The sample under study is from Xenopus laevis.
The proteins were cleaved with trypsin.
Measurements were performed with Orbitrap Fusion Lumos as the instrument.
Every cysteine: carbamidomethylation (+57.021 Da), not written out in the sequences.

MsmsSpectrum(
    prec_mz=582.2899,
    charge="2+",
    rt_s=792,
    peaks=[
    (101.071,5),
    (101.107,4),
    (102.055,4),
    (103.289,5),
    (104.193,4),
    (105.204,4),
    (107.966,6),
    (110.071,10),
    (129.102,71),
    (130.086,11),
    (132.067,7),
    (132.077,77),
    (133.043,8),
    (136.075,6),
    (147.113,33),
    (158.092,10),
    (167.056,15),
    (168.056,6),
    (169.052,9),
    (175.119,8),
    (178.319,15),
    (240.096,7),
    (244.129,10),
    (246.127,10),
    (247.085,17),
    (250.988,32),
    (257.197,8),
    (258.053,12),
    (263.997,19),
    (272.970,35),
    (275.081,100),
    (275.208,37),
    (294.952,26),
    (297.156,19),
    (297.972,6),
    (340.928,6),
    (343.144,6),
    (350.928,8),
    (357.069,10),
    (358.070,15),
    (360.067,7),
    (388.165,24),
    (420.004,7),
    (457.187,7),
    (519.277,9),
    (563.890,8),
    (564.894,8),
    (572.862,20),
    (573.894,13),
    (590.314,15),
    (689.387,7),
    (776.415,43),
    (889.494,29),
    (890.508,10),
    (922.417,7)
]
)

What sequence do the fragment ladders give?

The uncharged mass of the precursor at m/z 582.2899 (2+) is 1162.565 Da.

y series, C-terminal end first, starting from the mass of water plus a proton (19.018):
y1 147.113: +128.095 = K
y2 275.208: +128.095 = K
y4 519.277: +244.069 = possibly D + E, or M(+15.99) + P
y5 590.314: +71.037 = A
y6 689.387: +99.073 = V
y7 776.415: +87.028 = S
y8 889.494: +113.079 = L/I
Subtract the last y ion from the whole peptide (MH+): 274.08 = possibly C(+57.02) + N

With a proton (1.007) as the starting point, the b ladder from the N-terminus reads:
b2 275.081: +274.074 = possibly C(+57.02) + N
b3 388.165: +113.084 = L/I

Combined: {274.074}LSVA{244.069}KK. These steps give only the mass of each gap. I and L are not distinguished.

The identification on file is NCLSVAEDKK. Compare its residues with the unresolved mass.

274.074: NC(cam), 274.074 by calculation
244.069: ED, 244.070 by calculation
Whole peptide: calculated 1162.565 Da, measured 1162.565.

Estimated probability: 99%
Fragment annotation: K immonium 101.11; E immonium 102.06; y1-18 129.10; y1-17 130.09; C(cam) immonium 133.04; y1 147.11; a2 247.09; y2-18 257.20; b2-17 258.05; b2 275.08; y2 275.21; b3 388.17; b4-18 457.19; y4 519.28; y5 590.31; y6 689.39; y7 776.42; y8 889.49